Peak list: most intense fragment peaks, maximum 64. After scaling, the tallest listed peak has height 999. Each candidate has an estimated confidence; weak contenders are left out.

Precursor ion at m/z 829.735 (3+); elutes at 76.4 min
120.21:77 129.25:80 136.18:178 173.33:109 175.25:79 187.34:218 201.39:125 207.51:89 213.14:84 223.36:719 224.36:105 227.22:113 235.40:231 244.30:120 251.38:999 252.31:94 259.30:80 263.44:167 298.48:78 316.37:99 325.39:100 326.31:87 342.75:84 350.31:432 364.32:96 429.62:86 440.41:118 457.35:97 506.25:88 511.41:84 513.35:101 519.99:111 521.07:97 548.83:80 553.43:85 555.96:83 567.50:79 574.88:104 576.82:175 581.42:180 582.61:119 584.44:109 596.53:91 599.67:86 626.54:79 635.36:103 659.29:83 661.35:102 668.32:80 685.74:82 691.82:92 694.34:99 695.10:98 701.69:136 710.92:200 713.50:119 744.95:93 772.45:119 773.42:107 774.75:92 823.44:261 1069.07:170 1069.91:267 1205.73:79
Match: SYVYAEEPNIDIHN[+0.9840]FLGTFTR (toss-up, 50%); or SYVYAEEPN[+0.9840]IDIHNFLGTFTR (long shot, 30%); or SYVYAEEPNIDIHNFLGTFTR as its M+1 isotope (long shot, 10%)
Protein match: Probable phospholipid-transporting ATPase IIA (Atp9a, O70228)
Position in protein: 221-241
Species: Mus musculus
Explained peaks (best match):
- y1+ +R, 175.25
- y5+, 581.42
- y11++, 661.35
- y17+++, 659.29
- y18++ +Y, 1069.91
- b2+ +SY, 251.38
- b3+ +V, 350.31
- b4+ +Y, 513.35
- b5+ +A, 584.44
- b6+ +E, 713.50
- y2-NH3+, 259.30
- b10-H2O++, 574.88
- a2+, 223.36
- imm F, 120.21
- imm Y, 136.18

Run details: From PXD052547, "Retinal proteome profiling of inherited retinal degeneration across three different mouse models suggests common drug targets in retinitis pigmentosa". The sample derives from Mus musculus. The study profiles the retinal proteome of three inherited retinal degeneration mouse models (rd10, RhoP23H/WT and Rpe65 knockout) against age- and sex-matched wild-type mice to find shared disease pathways and drug targets in retinitis pigmentosa. Cohorts were raised at two institutions and measured in three facilities with data-dependent or data-independent acquisition. The runs here are P23H heterozygous retinas from one data-dependent acquisition cohort. Peptides were generated by digestion with trypsin. For these measurements the instrument was Orbitrap Fusion Lumos and fragmentation was done by HCD. Fragment masses are of low resolution, good to about 0.5 m/z.